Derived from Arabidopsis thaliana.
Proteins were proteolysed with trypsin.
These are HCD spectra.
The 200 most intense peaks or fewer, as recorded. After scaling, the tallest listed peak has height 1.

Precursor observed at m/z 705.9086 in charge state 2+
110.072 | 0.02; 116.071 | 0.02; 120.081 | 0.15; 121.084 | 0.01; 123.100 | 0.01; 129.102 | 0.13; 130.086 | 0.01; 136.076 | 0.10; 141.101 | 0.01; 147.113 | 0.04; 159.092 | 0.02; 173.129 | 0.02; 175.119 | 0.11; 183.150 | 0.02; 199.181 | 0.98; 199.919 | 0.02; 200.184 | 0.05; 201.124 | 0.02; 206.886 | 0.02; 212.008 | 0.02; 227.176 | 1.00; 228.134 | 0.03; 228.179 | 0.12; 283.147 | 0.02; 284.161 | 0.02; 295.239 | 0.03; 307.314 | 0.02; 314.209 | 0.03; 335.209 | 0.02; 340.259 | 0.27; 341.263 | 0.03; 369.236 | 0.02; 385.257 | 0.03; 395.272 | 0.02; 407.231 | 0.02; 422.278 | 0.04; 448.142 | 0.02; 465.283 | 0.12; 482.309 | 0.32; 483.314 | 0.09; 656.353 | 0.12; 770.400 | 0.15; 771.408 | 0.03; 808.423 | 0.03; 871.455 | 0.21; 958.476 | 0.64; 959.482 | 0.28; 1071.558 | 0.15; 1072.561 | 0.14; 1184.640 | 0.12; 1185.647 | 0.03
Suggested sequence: LILISTNC[Propionamide]PPLR, highly likely, 90%
Calculated mass: 1409.8065 Da; Precursor error: -2.7 ppm; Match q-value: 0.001; Source protein: Large ribosomal subunit protein eL30y (RPL30B, Q8VZ19); Protein positions: 45-56; Organism: Arabidopsis thaliana; Stretches of unproven order: P10-L11
Peak identities: 173.129 is internal IS-CO, 175.119 is y1, 199.181 is a2, 200.184 is a2 isotope, 201.124 is internal IS, 227.176 is b2, 228.179 is b2 isotope, 314.209 is internal LIS, 340.259 is b3, 341.263 is b3 isotope, 385.257 is y3, 465.283 is y4-NH3, 482.309 is y4, 483.314 is y4 isotope, 656.353 is y5, 770.400 is y6, 771.408 is y6 isotope, 871.455 is y7, 958.476 is y8, 959.482 is y8 isotope, 1071.558 is y9, 1072.561 is y9 isotope, 1184.640 is y10, 1185.647 is y10 isotope